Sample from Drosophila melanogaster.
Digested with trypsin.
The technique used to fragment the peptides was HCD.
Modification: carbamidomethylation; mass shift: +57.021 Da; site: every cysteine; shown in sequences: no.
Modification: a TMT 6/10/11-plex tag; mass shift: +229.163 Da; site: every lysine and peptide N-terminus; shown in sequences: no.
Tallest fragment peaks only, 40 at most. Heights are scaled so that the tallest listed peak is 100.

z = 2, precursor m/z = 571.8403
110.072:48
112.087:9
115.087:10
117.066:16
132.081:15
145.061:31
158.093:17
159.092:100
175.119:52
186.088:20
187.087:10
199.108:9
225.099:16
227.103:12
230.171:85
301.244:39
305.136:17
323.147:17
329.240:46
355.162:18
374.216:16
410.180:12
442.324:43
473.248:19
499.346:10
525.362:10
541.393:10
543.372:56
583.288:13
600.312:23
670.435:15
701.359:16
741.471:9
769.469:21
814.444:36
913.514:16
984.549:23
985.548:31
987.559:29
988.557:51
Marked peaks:
175.119,y1 +R
374.216,y3 +QA
600.312,y5 +PE
701.359,y6 +T
814.444,y7 +L
329.240,b1 +V
442.324,b2 +L
543.372,b3 +T
769.469,b5 +PE
158.093,y1-NH3
583.288,y5-NH3
525.362,b3-H2O
301.244,a1
741.471,a5
355.162,int. PEQ
112.087,imm. R-NH3
230.171,intact tag
Candidate peptides:
1) VLTPEQAR | 0.99
Modified residues: only the fixed ones; Share of listed intensity explained: 49%; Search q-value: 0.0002; From protein: Ribosome assembly factor mrt4 (RpLP0-like, Q7K1Q7); Protein positions: 182-189; Order not fixed by the main ion series: P4-E5, Q6-A7